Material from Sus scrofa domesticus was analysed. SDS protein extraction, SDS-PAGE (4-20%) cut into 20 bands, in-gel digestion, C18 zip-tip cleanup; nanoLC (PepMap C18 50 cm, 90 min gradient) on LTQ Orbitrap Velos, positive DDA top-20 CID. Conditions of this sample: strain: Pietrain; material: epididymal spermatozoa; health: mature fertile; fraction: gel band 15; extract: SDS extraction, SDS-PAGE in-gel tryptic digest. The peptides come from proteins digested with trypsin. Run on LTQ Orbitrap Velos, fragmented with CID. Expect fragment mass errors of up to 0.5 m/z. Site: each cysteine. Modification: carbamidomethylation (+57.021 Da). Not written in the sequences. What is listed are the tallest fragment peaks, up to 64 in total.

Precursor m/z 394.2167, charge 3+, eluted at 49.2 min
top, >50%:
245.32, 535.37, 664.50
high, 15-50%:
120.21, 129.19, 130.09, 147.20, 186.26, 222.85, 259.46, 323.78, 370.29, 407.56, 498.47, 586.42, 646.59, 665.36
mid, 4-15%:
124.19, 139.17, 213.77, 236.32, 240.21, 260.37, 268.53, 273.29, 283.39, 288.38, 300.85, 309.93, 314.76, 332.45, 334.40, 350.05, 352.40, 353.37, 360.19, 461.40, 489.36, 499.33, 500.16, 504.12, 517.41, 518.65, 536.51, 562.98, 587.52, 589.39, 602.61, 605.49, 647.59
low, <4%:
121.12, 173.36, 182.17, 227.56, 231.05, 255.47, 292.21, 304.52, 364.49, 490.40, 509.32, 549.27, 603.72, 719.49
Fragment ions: y1 +K 147.20 | y4 +QFL 535.37 | y5 +E 664.50 | y8^2+ +SPF 498.47 | b2 +GK 186.26 | b3 +S 273.29 | b4 +P 370.29 | b5 +F 517.41 | b5^2+ 259.46 | b8^2+ +EQF 461.40 | y1-18 129.19 | b4-18 352.40 | b6-18^2+ 314.76 | a3 245.32 | b6^2+ or y5-18^2+ 323.78 | imm(F) 120.21 | y4 M+1 536.51 | y5 M+1 665.36
Best hit: GKSPFEQFLK 99%
PTMs: none
Formula: C56H85N13O15
Mass error: -0.5 ppm
Share of listed intensity explained: 59%
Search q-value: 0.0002
Measured neutral mass: 1179.628 Da
Residues the ladder does not order: G1-K2, Q7-F8